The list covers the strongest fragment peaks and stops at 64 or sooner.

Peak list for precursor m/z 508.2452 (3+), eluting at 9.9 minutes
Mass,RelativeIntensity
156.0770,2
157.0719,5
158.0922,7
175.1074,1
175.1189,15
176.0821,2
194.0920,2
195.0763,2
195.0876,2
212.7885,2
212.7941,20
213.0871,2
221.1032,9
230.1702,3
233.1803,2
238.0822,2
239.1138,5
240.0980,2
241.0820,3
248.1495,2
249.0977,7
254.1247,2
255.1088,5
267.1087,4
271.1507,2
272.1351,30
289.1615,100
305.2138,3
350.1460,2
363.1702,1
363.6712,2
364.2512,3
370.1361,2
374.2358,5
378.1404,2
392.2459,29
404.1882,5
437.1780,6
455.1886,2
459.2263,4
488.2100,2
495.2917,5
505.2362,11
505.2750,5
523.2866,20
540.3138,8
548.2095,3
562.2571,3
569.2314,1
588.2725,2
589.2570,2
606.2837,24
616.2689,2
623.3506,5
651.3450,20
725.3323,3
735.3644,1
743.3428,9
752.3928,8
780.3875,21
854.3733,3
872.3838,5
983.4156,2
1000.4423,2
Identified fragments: 175.1189 is y(1) | 289.1615 is y(2) | 404.1882 is y(3) | 505.2362 is y(4) | 606.2837 is y(5) | 743.3428 is y(6) | 872.3838 is y(7) | 1000.4423 is y(8) | 392.2459 is b(1) | 523.2866 is b(2) | 651.3450 is b(3) | 780.3875 is b(4) | 459.2263 is b(5) 2+ | 158.0922 is y(1)-NH3 | 271.1507 is y(2)-H2O | 272.1351 is y(2)-NH3 | 488.2100 is y(4)-NH3 | 588.2725 is y(5)-H2O | 589.2570 is y(5)-NH3 | 725.3323 is y(6)-H2O | 363.1702 is y(6)-H2O 2+ | 854.3733 is y(7)-H2O | 983.4156 is y(8)-NH3 | 505.2750 is b(2)-H2O | 364.2512 is a(1) | 495.2917 is a(2) | 623.3506 is a(3) | 752.3928 is a(4) | 221.1032 is int(HT-H2O) | 239.1138 is int(HT) | 249.0977 is int(EH-H2O) | 267.1087 is int(EH) | 455.1886 is int(HTTD) | 305.2138 is whole tag
What it could be:
* [+304.2071]-SMQEHTTDNR, firm, 99%
Elemental formula: C54[13C]7H100N18[15N]2O23S
Calculated mass: 1521.7166 Da
Precursor mass error: -1.9 ppm
Intensity explained: 79%
Bonds covered: 9 of 9
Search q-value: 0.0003
Protein match: Synaptojanin-1 (Synj1, Q62910)
Organism: Rattus norvegicus
Measured neutral mass: 1521.714 Da
Order not fixed by the main ion series: none

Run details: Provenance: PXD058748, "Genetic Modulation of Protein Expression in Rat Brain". Taxon: Rattus norvegicus. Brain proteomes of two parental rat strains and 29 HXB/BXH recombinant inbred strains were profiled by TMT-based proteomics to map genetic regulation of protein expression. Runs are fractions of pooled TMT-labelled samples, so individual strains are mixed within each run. Sample conditions: material: whole brain. The digestion used trypsin. Spectra were recorded on Orbitrap Fusion using HCD fragmentation.